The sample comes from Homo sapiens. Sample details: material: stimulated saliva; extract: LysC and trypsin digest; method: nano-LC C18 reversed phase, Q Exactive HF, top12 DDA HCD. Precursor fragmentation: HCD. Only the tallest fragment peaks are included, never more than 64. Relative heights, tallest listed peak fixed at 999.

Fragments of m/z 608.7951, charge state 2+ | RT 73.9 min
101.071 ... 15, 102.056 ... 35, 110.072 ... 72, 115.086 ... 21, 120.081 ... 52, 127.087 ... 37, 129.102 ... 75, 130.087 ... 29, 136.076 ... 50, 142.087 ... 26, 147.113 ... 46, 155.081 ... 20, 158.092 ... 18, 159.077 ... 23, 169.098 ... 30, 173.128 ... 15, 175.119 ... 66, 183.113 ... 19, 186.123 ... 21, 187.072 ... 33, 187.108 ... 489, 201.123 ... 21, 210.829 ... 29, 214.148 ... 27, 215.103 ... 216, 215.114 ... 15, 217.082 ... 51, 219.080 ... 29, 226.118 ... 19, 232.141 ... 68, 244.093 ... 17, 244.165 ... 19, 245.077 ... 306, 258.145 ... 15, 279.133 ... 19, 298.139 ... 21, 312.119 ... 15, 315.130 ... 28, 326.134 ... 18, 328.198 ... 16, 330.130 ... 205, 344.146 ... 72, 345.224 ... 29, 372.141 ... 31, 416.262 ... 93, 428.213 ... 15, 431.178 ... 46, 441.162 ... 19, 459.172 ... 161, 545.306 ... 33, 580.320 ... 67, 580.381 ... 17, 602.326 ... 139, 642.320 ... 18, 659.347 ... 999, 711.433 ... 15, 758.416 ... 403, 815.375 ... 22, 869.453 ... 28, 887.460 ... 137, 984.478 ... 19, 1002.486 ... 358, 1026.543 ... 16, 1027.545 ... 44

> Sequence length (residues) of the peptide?
It has 12 residues.

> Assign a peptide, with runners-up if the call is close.
* N(+0.98)VDEVGGEALGR [99%]

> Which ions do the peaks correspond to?
102.056 [imm(E)], 158.092 [y1-NH3], 159.077 [int(GE-CO)], 175.119 [y1], 187.072 [int(GE)], 187.108 [a2], 215.103 [b2], 215.114 [y2-NH3], 217.082 [int(DE-CO)], 232.141 [y2], 244.093 [int(GGE)], 245.077 [int(DE)], 312.119 [b3-H2O], 315.130 [int(GGEA)], 326.134 [int(VDE-H2O)], 328.198 [y3-NH3], 330.130 [b3], 344.146 [int(VDE)], 345.224 [y3], 416.262 [y4], 431.178 [a4], 441.162 [b4-H2O], 459.172 [b4], 545.306 [y5], 602.326 [y6], 642.320 [y7-NH3], 659.347 [y7], 758.416 [y8], 869.453 [y9-H2O], 887.460 [y9], 984.478 [y10-H2O], 1002.486 [y10]

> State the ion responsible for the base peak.
m/z 659.347 is y7: the last 7 residues (GGEALGR), charge 1+.